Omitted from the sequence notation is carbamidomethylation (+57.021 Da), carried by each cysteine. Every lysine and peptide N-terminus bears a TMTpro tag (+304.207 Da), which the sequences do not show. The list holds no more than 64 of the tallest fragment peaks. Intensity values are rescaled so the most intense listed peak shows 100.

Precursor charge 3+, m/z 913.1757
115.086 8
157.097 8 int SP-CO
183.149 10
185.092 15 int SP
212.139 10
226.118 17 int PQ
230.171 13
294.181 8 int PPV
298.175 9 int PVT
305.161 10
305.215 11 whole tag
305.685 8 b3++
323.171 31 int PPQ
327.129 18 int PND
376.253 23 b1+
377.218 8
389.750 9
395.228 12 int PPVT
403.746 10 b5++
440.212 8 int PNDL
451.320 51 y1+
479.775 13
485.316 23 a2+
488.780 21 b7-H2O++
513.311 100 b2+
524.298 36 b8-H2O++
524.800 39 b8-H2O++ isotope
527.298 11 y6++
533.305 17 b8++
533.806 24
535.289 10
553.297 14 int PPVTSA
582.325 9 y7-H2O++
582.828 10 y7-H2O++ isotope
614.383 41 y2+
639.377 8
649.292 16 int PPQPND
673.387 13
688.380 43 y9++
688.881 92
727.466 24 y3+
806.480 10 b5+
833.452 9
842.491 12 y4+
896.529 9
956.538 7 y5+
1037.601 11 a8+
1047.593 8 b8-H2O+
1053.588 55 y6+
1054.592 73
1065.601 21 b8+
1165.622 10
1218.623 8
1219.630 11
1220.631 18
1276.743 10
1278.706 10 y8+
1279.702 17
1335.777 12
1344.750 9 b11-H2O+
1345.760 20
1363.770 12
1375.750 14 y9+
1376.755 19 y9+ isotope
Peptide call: AHPPVTSAPLSPPQPNDLYK
Certainty: secure
Share of listed intensity explained: 65%
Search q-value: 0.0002
Protein: Angiomotin (AMOT, Q4VCS5)
Protein positions: 190-209
Species: Homo sapiens
Observed mass: 2736.505 Da
Residues whose order the peaks leave open: P4-V5, T6-A8, P9-S11, P13-Q14

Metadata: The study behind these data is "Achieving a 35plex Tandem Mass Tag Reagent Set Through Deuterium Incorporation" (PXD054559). The biological material was derived from Homo sapiens. Sample conditions: material: cells. For digestion, trypsin was used. Fragmentation by HCD.